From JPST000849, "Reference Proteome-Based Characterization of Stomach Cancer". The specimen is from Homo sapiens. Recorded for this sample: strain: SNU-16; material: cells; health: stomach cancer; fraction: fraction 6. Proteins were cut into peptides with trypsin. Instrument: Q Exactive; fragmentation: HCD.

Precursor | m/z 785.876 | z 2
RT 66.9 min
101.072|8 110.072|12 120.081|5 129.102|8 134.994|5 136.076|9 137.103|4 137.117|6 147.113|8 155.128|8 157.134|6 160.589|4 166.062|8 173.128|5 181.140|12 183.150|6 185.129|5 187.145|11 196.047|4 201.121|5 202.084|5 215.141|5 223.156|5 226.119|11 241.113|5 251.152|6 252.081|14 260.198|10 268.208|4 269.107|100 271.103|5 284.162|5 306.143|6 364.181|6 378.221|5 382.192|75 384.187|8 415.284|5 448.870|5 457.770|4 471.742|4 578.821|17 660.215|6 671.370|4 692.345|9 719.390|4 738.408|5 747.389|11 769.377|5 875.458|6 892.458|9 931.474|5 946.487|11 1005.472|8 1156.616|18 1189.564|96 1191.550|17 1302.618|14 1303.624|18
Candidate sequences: {"MHLPSPTDSNFYR(+6.02)": "75%"}
Neutral mass: 1569.737 Da
Marked peaks: 110.072 = imm. H; 120.081 = imm. F; 136.076 = imm. Y; 181.140 = y1; 202.084 = internal SN; 223.156 = internal HL-CO; 241.113 = a2; 251.152 = internal HL; 269.107 = b2; 364.181 = b3-H2O; 382.192 = b3; 692.345 = y5; 1005.472 = y8; 1189.564 = y10